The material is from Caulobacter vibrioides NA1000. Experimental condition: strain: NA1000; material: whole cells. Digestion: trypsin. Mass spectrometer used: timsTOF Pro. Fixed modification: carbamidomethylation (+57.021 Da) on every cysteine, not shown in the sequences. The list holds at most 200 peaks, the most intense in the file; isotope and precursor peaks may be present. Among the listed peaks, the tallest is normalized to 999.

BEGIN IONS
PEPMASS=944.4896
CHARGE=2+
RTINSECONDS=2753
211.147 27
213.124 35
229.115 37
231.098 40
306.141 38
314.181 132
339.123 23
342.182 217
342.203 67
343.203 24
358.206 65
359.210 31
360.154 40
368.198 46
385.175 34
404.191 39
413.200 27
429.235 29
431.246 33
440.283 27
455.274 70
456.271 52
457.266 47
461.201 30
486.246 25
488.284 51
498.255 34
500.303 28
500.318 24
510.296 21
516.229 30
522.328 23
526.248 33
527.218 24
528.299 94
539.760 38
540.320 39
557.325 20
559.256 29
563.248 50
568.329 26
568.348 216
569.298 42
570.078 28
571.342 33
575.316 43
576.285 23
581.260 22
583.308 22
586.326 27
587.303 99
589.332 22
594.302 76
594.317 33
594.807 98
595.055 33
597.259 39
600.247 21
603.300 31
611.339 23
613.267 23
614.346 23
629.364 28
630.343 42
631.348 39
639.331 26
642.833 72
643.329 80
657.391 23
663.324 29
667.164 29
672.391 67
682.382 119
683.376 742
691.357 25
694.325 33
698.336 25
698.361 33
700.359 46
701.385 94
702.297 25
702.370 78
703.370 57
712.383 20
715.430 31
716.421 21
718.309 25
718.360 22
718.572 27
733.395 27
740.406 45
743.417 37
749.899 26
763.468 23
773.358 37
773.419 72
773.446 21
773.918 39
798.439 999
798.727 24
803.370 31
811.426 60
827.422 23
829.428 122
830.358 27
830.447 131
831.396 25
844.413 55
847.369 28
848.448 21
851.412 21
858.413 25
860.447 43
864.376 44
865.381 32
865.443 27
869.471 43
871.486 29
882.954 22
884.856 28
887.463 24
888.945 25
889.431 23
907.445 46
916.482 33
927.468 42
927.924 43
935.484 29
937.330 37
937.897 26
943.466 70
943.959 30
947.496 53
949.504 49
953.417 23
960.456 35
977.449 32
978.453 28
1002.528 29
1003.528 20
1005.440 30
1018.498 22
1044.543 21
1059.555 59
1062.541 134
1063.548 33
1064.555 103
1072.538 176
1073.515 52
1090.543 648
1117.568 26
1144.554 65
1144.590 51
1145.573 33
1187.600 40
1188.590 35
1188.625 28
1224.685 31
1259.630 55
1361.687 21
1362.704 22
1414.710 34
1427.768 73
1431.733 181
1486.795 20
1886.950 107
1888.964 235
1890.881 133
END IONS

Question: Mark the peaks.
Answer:
- 231.098: y2
- 457.266: y4
- 701.385: y6
- 798.439: y7
- 1002.528: y9
- 1059.555: y10
- 1259.630: y12
- 429.235: b4
- 528.299: b5
- 829.428: b8
- 1090.543: b11
- 1187.600: b12
- 1431.733: b14
- 586.326: y5-H2O
- 683.376: y6-H2O
- 510.296: b5-H2O
- 611.339: b6-H2O
- 682.382: b7-H2O
- 811.426: b8-H2O
- 1072.538: b11-H2O
- 1062.541: a11
- 935.484: precursor-H2O 2+
- 342.182: int FPP
- 342.203: int LID
- 568.348: int PPFLI
- 343.203: int LID M+1
- 1003.528: y9 M+1
- 1063.548: a11 M+1

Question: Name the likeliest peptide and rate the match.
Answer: LISDVTAEGGFPPFLIDP
P(correct): 0.99